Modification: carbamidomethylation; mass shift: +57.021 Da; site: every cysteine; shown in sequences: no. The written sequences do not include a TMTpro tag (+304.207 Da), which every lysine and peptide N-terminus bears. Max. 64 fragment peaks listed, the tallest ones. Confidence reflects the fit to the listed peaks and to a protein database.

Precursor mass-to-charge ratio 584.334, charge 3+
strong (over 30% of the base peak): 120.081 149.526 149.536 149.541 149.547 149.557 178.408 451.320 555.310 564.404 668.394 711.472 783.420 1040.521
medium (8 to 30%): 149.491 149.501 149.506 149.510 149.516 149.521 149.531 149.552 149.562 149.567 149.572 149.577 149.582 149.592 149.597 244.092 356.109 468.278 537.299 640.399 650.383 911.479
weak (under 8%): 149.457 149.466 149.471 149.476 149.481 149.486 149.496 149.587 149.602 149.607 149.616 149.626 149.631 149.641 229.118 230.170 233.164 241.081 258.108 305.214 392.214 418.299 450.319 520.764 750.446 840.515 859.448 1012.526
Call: YSIDQEFLK, 0.99
Chemical formula: C69[13C]14H129N13[15N]4O23 | Theoretical neutral mass: 1749.9798 Da | Matched intensity: 41% | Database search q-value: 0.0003 | Protein: Neurolysin, mitochondrial (NLN, Q9BYT8) | Organism: Homo sapiens | Measured neutral mass: 1749.980 Da
Annotated peaks: 451.320 is y1; 564.404 is y2; 783.420 is b4; 555.310 is b2; 668.394 is b3; 120.081 is immonium F; 1040.521 is b6; 711.472 is y3; 911.479 is b5; 468.278 is b1; 537.299 is b2-H2O; 650.383 is b3-H2O; 640.399 is a3; 305.214 is cleaved tag; 840.515 is y4; 1012.526 is a6

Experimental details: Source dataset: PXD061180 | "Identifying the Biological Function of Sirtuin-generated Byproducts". Sample from Homo sapiens. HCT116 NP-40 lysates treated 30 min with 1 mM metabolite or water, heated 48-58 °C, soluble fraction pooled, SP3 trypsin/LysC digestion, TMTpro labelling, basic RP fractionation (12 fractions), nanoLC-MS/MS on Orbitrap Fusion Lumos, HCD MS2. Sample details: strain: HCT116; material: cell lysate; extract: soluble fraction after 48-58 °C heat gradient; multiplexed treatments: water control, O-acetyl-ADP-ribose, ADP-ribose, nicotinamide, NAD, AMP (1 mM each). Digested with trypsin. Instrument: Orbitrap Fusion Lumos (fragmentation by HCD).